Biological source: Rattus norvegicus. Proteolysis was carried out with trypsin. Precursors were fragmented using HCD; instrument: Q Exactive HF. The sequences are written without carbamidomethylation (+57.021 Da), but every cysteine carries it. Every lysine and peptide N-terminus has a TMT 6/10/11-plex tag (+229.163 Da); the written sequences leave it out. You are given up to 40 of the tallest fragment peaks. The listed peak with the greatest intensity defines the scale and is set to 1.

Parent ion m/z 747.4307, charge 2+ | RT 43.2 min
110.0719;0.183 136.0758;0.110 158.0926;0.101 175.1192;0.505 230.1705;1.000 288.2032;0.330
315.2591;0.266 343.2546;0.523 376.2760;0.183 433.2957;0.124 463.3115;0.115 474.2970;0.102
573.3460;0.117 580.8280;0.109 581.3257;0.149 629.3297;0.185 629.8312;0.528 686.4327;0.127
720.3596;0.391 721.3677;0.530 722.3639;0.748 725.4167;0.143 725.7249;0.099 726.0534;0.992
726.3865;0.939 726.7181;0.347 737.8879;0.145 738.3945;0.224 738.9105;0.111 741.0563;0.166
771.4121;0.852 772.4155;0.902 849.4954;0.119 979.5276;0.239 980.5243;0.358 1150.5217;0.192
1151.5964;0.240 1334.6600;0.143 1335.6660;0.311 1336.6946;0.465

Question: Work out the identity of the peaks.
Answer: 175.1192 y1; 288.2032 y2; 343.2546 b1; 573.3460 b3; 686.4327 b4; 849.4954 b5; 158.0926 y1-17; 315.2591 a1; 738.9105 precursor-17^2; 136.0758 immonium Y; 230.1705 tag ion

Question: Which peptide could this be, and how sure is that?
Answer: LTELYQQTIR
Match probability: 99%

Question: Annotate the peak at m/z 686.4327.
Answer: m/z 686.4327 is identified as b4, representing the first 4 residues (LTEL), charge 1+.

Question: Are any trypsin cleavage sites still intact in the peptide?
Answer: No missed cleavages.

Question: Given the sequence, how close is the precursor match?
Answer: The mass error is +1.1 ppm, as the calculated m/z is 747.4299.